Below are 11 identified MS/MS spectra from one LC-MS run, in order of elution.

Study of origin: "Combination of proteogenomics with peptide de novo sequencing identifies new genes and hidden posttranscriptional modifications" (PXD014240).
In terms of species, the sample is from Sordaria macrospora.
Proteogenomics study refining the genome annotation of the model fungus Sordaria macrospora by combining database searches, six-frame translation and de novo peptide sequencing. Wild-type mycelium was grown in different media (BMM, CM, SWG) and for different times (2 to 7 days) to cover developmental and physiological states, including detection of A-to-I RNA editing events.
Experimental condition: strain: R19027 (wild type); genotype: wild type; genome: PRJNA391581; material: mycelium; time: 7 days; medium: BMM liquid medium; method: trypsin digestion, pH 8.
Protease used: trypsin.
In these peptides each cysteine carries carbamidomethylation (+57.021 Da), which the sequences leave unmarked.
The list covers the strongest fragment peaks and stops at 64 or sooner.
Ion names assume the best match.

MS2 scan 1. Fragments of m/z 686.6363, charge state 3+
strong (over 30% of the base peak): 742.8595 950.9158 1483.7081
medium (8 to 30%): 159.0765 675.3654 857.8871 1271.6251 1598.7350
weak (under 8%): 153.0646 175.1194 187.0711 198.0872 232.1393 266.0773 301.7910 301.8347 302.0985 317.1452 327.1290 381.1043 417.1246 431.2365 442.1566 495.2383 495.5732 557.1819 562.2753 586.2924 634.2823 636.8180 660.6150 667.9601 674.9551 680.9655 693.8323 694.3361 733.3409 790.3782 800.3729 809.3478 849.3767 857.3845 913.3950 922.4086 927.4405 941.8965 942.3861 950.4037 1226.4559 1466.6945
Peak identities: 175.1194 y1 | 232.1393 y2 | 431.2365 y4 | 562.2753 y5 | 675.3654 y6 | 790.3782 y7 | 927.4405 y8 | 1271.6251 y11 | 693.8323 y12(2+) | 1483.7081 y13 | 1598.7350 y14 | 857.3845 y15(2+) | 950.4037 y17(2+) | 159.0765 b2 | 942.3861 b18(2+) | 1466.6945 y13-17 | 913.3950 y16-17(2+) | 941.8965 y17-17(2+) | 198.0872 b3-18 | 327.1290 b4-18 | 442.1566 b5-18 | 557.1819 b6-18 | 680.9655 p-17(3+) | 187.0711 internal-GE | 302.0985 internal-GED | 417.1246 internal-GEDD
First choice: GTGEDDPDTSRHDIMAQGR (prob. 0.99)
Elemental formula: C80H128N28O34S
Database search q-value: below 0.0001
Source protein: UDP-N-acetylglucosamine diphosphorylase (SMACR_12608, A0A8S9A7S6)
Order not fixed by the main ion series: G1-T2, G3-E4, T9-R11, A16-Q17

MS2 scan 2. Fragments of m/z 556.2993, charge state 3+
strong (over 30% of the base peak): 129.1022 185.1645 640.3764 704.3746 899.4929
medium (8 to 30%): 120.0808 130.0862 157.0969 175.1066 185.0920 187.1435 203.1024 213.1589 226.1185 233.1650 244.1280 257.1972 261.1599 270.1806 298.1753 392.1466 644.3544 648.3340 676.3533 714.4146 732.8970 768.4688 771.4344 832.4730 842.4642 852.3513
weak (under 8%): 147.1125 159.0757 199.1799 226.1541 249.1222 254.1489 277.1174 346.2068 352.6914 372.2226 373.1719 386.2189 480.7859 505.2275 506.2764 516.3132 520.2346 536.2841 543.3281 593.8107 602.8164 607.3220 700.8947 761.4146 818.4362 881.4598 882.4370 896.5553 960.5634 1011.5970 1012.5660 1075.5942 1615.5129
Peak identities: 506.2764 y4 | 607.3220 y5 | 704.3746 y6 | 352.6914 y6(2+) | 832.4730 y7 | 960.5634 y8 | 480.7859 y8(2+) | 1075.5942 y9 | 602.8164 y10(2+) | 676.3533 y11(2+) | 732.8970 y12(2+) | 203.1024 b2 | 543.3281 y5-64 | 640.3764 y6-64 | 768.4688 y7-64 | 1011.5970 y9-64 | 593.8107 y10-18(2+) | 644.3544 y11-64(2+) | 700.8947 y12-64(2+) | 185.0920 b2-18 | 298.1753 b3-18 | 175.1066 a2 | 372.2226 internal-DKK | 373.1719 internal-EDK | 392.1466 internal-FED | 505.2275 internal-IFED | 120.0808 imm(F)
First choice: TTIFEDKKPTLM(ox)AR (prob. 0.99)
Elemental formula: C73H123N19O23S
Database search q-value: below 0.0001
Source protein: Peptidase M20 dimerisation domain-containing protein (SMACR_06937, A0A8S8ZS56)
Order not fixed by the main ion series: L11-R14

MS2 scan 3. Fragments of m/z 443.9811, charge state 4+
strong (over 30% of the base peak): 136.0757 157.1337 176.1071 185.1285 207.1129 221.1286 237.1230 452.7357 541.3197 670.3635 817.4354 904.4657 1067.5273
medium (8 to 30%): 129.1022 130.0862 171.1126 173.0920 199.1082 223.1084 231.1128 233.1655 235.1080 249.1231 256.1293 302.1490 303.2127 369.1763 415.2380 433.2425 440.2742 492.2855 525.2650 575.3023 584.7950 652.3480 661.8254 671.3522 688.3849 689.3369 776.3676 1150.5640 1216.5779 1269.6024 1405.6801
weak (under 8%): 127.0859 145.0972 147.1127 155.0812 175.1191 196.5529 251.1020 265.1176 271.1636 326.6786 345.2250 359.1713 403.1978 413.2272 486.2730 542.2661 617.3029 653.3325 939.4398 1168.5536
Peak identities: 147.1127 y1 | 303.2127 y2 | 440.2742 y3 | 541.3197 y4 | 271.1636 y4(2+) | 670.3635 y5 | 817.4354 y6 | 904.4657 y7 | 452.7357 y7(2+) | 1067.5273 y8 | 584.7950 y9(2+) | 185.1285 b2 | 433.2425 b4 | 129.1022 y1-18 | 130.0862 y1-17 | 652.3480 y5-18 | 653.3325 y5-17 | 326.6786 y5-18(2+) | 525.2650 y8-18(2+) | 1150.5640 y9-18 | 661.8254 y11-18(2+) | 415.2380 b4-18 | 486.2730 b5-18 | 157.1337 a2 | 145.0972 internal-TA-28 | 155.0812 internal-TA-18 | 173.0920 internal-TA | 207.1129 internal-SF-28 | 221.1286 internal-FT-28 | 223.1084 internal-YS-28 | 231.1128 internal-FT-18 | 235.1080 internal-SF | 237.1230 internal-TY-28 | 249.1231 internal-FT | 251.1020 internal-YS | 265.1176 internal-TY | 136.0757 imm(Y)
First choice: ALFTATTYSFETHRK (prob. 0.99)
Elemental formula: C81H121N21O24
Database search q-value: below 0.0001
Source protein: Dipeptidyl-peptidase V (SMACR_04565, A0A8S9A5Q7)
Order not fixed by the main ion series: A1-L2, F3-T4, A5-T6

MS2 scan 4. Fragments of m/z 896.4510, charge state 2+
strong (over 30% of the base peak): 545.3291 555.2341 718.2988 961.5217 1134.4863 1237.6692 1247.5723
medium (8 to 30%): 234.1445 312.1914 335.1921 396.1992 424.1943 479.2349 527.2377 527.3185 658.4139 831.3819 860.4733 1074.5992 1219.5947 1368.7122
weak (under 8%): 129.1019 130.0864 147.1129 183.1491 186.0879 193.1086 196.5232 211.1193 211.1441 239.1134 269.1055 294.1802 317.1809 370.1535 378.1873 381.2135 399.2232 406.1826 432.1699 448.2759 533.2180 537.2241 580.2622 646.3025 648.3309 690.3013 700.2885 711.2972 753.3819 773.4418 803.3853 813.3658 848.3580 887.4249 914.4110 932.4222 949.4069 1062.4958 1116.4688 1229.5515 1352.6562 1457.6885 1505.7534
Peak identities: 147.1129 y1 | 234.1445 y2 | 335.1921 y3 | 448.2759 y4 | 545.3291 y5 | 658.4139 y6 | 773.4418 y7 | 860.4733 y8 | 961.5217 y9 | 1074.5992 y10 | 1237.6692 y11 | 1368.7122 y12 | 1505.7534 y13 | 753.3819 y13(2+) | 186.0879 b2 | 424.1943 b4 | 555.2341 b5 | 718.2988 b6 | 831.3819 b7 | 932.4222 b8 | 1134.4863 b10 | 1247.5723 b11 | 129.1019 y1-18 | 130.0864 y1-17 | 317.1809 y3-18 | 527.3185 y5-18 | 406.1826 b4-18 | 537.2241 b5-18 | 700.2885 b6-18 | 813.3658 b7-18 | 914.4110 b8-18 | 1116.4688 b10-18 | 1229.5515 b11-18 | 396.1992 a4 | 527.2377 a5 | 690.3013 a6 | 803.3853 a7 | 183.1491 internal-IP-28 | 211.1193 internal-TH-28 | 211.1441 internal-IP | 239.1134 internal-TH | 269.1055 internal-HM | 294.1802 internal-PLT-18 | 312.1914 internal-PLT | 370.1535 internal-THM | 399.2232 internal-PLTS | 432.1699 internal-HMY | 533.2180 internal-THMY
First choice: GQTHMYITSDIPLTSK (prob. 0.99)
Elemental formula: C78H126N20O26S
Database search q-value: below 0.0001
Source protein: Adenosine deaminase domain-containing protein (SMACR_07113, A0A8S8ZWW9)
Order not fixed by the main ion series: G1-Q2

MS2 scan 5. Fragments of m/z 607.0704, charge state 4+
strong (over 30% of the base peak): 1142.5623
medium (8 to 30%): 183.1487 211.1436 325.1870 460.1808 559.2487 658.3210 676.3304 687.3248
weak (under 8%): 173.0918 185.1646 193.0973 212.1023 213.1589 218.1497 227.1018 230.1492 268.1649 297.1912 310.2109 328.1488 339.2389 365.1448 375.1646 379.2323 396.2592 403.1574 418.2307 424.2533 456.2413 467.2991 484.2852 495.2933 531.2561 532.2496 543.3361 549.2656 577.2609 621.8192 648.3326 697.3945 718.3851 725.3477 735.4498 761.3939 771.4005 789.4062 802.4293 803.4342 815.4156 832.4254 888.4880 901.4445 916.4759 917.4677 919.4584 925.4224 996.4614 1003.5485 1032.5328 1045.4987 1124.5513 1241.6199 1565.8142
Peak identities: 218.1497 y2 | 418.2307 y4 | 687.3248 y7 | 815.4156 y8 | 916.4759 y9 | 1045.4987 y10 | 1142.5623 y11 | 1241.6199 y12 | 1565.8142 y16 | 577.2609 b6 | 676.3304 b7 | 789.4062 b8 | 917.4677 b10 | 1124.5513 y11-18 | 403.1574 b4-18 | 460.1808 b5-18 | 559.2487 b6-18 | 658.3210 b7-18 | 771.4005 b8-18 | 173.0918 a2 | 549.2656 a6 | 648.3326 a7 | 183.1487 internal-PL-28 | 185.1646 internal-VL-28 | 211.1436 internal-PL | 212.1023 internal-GGP | 213.1589 internal-VL | 227.1018 internal-PE | 230.1492 internal-TK | 268.1649 internal-GPL | 310.2109 internal-PLV | 325.1870 internal-GGPL | 328.1488 internal-PET | 456.2413 internal-PETK
First choice: EAGYGVVLAGGPLVPETKPGDAEAK (prob. 0.99)
Elemental formula: C108H173N27O36
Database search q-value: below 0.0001
Source protein: cysteine--tRNA ligase (SMACR_03362, A0A8S8ZV43)
Order not fixed by the main ion series: E1-V6, G11-L13, P19-D21, A22-E23, A24-K25

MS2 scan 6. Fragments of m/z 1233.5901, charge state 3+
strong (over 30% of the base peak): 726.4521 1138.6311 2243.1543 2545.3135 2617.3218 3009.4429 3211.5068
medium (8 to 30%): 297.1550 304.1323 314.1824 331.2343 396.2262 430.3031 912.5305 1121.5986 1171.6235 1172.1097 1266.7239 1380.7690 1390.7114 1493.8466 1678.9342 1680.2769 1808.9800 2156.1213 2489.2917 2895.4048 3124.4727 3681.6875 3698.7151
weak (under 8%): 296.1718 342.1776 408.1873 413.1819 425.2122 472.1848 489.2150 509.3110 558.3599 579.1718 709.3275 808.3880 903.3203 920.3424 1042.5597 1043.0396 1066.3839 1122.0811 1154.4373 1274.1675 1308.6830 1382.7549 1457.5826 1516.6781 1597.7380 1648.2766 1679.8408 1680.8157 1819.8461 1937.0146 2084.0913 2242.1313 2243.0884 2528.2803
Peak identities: 331.2343 y3 | 430.3031 y4 | 558.3599 y5 | 726.4521 y7 | 912.5305 y8 | 1138.6311 y10 | 1266.7239 y11 | 1380.7690 y12 | 1493.8466 y13 | 1678.9342 y15 | 1937.0146 y17 | 2084.0913 y18 | 1042.5597 y18(2+) | 2242.1313 y20 | 2545.3135 y23 | 1308.6830 y24(2+) | 342.1776 b4 | 489.2150 b5 | 920.3424 b9 | 1154.4373 b11 | 1457.5826 b14 | 2528.2803 y23-17 | 425.2122 b5-64 | 472.1848 b5-17 | 903.3203 b9-17 | 1066.3839 b10-17 | 314.1824 a4 | 297.1550 internal-PAQ | 304.1323 internal-GVM(ox) | 396.2262 internal-PAQV | 413.1819 internal-PEW | 509.3110 internal-PAQVI | 709.3275 internal-PEWPAQ
First choice: GQGVM(ox)SDNDYAGFVSAFEEGQLNKPEWPAQVIAK (prob. 0.99)
Elemental formula: C164H244N42O54S
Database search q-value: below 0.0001
Source protein: Uncharacterized protein (SMACR_05462, A0A8S8ZMA1)
Order not fixed by the main ion series: G1-V4, S6-D9, G12-V14, S15-A16, G20-Q21, P25-E26, P28-A29, I32-K34

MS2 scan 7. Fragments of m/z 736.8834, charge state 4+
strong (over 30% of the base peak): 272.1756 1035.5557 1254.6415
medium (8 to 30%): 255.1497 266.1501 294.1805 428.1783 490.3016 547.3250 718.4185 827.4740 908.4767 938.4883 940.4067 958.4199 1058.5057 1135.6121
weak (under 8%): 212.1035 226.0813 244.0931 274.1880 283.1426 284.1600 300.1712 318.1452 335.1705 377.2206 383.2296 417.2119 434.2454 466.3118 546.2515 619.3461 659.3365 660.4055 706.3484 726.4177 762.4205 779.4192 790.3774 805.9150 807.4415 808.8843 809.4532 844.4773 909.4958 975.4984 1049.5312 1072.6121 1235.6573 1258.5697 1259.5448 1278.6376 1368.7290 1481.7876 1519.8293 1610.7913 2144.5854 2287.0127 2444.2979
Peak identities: 377.2206 y3 | 490.3016 y4 | 619.3461 y5 | 718.4185 y6 | 938.4883 y8 | 1035.5557 y9 | 1278.6376 y11 | 300.1712 b2 | 272.1756 a2 | 318.1452 internal-PGY | 417.2119 internal-PGYV | 428.1783 internal-PTND | 466.3118 internal-PVLR | 546.2515 internal-PGYVE | 659.3365 internal-PGYVEL
First choice: WLPVLRPYTPTNDLNEPGYVELMVK (prob. 0.90)
Elemental formula: C137H210N32O38S
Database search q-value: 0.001
Source protein: NADH-cytochrome b5 reductase (SMACR_03076, A0A8S8ZR34)
Order not fixed by the main ion series: W1-L2, P3-L14, N15-E16, G18-Y19, M23-K25
Likely co-fragmented peptide: QLHEESSFVSNPAPSVVVQTM(ox)LGPVFK (4+), giving 294.1805 y2 | 547.3250 y5 | 660.4055 y6 | 807.4415 y7 | 958.4199 b8 | 1135.6121 y10 | 1258.5697 b11

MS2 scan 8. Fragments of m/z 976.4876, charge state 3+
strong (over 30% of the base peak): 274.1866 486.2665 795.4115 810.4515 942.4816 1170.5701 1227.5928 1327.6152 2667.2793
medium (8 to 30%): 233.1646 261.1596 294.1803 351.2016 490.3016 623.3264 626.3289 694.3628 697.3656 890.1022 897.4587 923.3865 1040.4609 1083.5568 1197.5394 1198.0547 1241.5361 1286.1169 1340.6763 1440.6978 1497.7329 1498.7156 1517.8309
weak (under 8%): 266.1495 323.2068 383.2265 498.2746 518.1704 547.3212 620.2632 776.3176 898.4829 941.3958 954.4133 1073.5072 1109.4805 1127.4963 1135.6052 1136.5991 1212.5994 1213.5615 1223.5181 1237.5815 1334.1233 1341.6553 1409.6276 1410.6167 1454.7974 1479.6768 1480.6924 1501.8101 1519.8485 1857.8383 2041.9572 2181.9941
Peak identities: 274.1866 y2 | 486.2665 y4 | 623.3264 y5 | 694.3628 y6 | 795.4115 y7 | 942.4816 y8 | 1170.5701 y10 | 1227.5928 y11 | 1340.6763 y12 | 1857.8383 y17 | 2041.9572 y19 | 2667.2793 y25 | 261.1596 b2 | 233.1646 a2 | 351.2016 internal-PPGV | 626.3289 internal-PPGVFQ
First choice: IFPPGVFQALSGEEDLGPMFTAHPDVR (prob. 0.99)
Elemental formula: C134H199N33O39S
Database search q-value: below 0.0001
Source protein: aldehyde dehydrogenase (NAD(+)) (SMACR_07270, A0A8S8ZUA3)
Order not fixed by the main ion series: I1-F2, P3-Q8, A9-L10, S11-D15, P18-M19, P24-D25, V26-R27

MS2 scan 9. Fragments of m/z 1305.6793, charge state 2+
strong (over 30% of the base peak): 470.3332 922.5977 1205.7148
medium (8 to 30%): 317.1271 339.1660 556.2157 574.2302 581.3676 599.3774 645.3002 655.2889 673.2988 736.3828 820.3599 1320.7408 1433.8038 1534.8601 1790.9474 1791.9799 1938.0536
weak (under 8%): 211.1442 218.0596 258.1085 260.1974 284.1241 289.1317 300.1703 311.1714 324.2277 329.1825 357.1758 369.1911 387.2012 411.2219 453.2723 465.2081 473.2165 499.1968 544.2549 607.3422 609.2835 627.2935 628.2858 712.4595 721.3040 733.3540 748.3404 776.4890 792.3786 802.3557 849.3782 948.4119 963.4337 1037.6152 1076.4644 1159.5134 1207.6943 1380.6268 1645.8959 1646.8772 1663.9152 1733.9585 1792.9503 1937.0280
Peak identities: 260.1974 y2 | 470.3332 y4 | 599.3774 y5 | 712.4595 y6 | 922.5977 y8 | 1037.6152 y9 | 1205.7148 y11 | 1320.7408 y12 | 1433.8038 y13 | 1534.8601 y14 | 1733.9585 y16 | 1938.0536 y18 | 258.1085 b3 | 357.1758 b4 | 574.2302 b6 | 673.2988 b7 | 820.3599 b8 | 948.4119 b10 | 1076.4644 b11 | 581.3676 y5-18 | 1645.8959 y15-17 | 339.1660 b4-18 | 499.1968 b5-18 | 556.2157 b6-18 | 655.2889 b7-18 | 802.3557 b8-18 | 1159.5134 b12-18 | 329.1825 a4 | 645.3002 a7 | 211.1442 internal-PL | 218.0596 internal-CG | 284.1241 internal-DPA | 317.1271 internal-GVC | 324.2277 internal-PLI | 453.2723 internal-PLIE | 607.3422 internal-PADPLI
First choice: EAGVCGVFGAQTLDPADPLIEPLIK (prob. 0.99)
Elemental formula: C117H188N28O37S
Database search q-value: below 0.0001
Source protein: Beta-lactamase-related domain-containing protein (SMACR_00017, A0A8S8ZJY4)
Order not fixed by the main ion series: E1-G3, C5-G6, P15-A16, P18-L19, P22-L23, I24-K25

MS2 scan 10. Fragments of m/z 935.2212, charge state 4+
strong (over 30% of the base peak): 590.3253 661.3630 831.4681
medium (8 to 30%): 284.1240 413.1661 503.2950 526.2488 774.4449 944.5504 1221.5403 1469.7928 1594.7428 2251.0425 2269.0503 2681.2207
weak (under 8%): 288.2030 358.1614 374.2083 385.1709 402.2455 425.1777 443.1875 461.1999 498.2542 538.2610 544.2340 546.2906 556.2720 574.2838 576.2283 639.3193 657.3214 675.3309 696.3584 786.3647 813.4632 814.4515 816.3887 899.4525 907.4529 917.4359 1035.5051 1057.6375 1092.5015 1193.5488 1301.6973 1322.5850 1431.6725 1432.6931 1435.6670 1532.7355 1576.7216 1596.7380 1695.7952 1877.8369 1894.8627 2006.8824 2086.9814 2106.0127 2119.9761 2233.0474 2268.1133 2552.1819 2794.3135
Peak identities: 288.2030 y2 | 402.2455 y3 | 503.2950 y4 | 590.3253 y5 | 661.3630 y6 | 774.4449 y7 | 831.4681 y8 | 944.5504 y9 | 1057.6375 y10 | 1301.6973 y12 | 1469.7928 y14 | 461.1999 b6 | 574.2838 b7 | 675.3309 b8 | 2106.0127 b20 | 2269.0503 b21 | 2552.1819 b24 | 2681.2207 b25 | 2794.3135 b26 | 813.4632 y8-18 | 443.1875 b6-18 | 556.2720 b7-18 | 657.3214 b8-18 | 1877.8369 b18-18 | 2251.0425 b21-18 | 546.2906 a7 | 284.1240 internal-PAD | 358.1614 internal-DEL | 374.2083 internal-PLY | 385.1709 internal-TPAD | 413.1661 internal-PADE | 526.2488 internal-PADEL
First choice: GSSTGAITPADFEQKFEEPLYPADELLGIASTNLR (prob. 0.90)
Elemental formula: C166H257N41O57
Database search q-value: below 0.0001
Source protein: methylcrotonoyl-CoA carboxylase (SMACR_05026, A0A8S9A7U3)
Order not fixed by the main ion series: G1-A6, P9-L20, P22-A23, L34-R35

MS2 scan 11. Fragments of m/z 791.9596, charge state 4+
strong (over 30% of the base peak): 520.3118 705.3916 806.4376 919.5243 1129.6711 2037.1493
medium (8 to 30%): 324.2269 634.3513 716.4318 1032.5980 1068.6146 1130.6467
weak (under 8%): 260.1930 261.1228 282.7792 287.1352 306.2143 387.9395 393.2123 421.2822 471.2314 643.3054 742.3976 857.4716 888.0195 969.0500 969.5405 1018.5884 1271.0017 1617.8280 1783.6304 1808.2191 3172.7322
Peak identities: 260.1930 y2 | 520.3118 y4 | 634.3513 y5 | 705.3916 y6 | 806.4376 y7 | 919.5243 y8 | 1032.5980 y9 | 1129.6711 y10 | 324.2269 b3 | 421.2822 b4 | 716.4318 b7 | 1068.6146 b11 | 969.0500 b19(2+) | 1018.5884 b20(2+) | 306.2143 b3-18 | 261.1228 internal-PY | 287.1352 internal-TAN | 393.2123 internal-PPPT | 471.2314 internal-HAYV
First choice: IPLPPPTPPSALLSALHAYVPLITANPYLK (prob. 0.90)
Elemental formula: C153H242N34O38
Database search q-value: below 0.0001
Source protein: DUF7053 domain-containing protein (SMACR_08564, A0A8S8ZQK7)
Order not fixed by the main ion series: I1-L3, P5-T7, P8-A11, L12-Y19, P27-Y28, L29-K30